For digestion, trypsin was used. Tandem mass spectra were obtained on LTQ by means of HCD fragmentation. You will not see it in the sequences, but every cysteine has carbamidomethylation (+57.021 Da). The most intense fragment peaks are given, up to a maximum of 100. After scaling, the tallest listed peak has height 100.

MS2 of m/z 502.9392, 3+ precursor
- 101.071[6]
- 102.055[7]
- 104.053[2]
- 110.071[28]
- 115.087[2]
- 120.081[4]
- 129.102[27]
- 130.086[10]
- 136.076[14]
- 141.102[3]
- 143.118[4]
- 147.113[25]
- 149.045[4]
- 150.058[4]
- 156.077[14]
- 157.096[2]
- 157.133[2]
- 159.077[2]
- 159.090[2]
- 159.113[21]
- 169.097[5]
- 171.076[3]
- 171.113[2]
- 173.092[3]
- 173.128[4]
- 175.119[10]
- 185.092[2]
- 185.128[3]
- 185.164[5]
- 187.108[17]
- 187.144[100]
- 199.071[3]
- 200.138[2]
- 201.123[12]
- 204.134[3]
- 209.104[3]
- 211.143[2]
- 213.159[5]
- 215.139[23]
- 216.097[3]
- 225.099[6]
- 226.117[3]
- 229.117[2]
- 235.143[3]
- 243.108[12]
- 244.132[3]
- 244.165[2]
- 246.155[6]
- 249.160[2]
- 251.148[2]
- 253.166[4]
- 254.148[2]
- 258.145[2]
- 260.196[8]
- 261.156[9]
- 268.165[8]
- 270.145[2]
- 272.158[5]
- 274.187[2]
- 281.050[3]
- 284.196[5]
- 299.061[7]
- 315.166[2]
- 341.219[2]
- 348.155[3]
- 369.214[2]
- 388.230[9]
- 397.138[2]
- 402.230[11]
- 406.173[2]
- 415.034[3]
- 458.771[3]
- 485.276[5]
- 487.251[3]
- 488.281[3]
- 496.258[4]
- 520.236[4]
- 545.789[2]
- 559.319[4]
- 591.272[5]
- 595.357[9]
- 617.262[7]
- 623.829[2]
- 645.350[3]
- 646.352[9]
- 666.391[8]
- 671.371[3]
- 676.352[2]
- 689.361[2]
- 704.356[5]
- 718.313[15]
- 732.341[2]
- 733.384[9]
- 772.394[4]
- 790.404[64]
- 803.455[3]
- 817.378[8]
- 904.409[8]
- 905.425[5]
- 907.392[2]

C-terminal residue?
Lysine (K)

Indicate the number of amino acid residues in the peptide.
Residues: 14.

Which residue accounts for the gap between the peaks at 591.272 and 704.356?
Measured gap 113.084 versus residue mass 113.084: a match to leucine or isoleucine (L/I).

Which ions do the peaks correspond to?
147.113 [y1 +K] | 261.156 [y2 +N] | 520.236 [y5 +GSD] | 591.272 [y6 +A] | 704.356 [y7 +L] | 595.357 [b5] | 666.391 [b6 +A] | 803.455 [b7 +H] | 402.230 [b7^2] | 458.771 [b8^2 +L] | 623.829 [b12^2] | 129.102 [y1-H2O] | 130.086 [y1-NH3] | 244.132 [y2-NH3] | 253.166 [b2-NH3] | 175.119 [b3-H2O^2] | 110.071 [immonium H]

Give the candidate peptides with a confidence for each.
LRPLDAHLAGSDNK (99%)
Likely co-fragmented peptide: TLGSSALEAR, charge 2, m/z 502.77; its peaks: 215.139 [b2] | 246.155 [y2] | 272.158 [b3] | 488.281 [y4] | 559.319 [y5] | 646.352 [y6] | 733.384 [y7] | 790.404 [y8]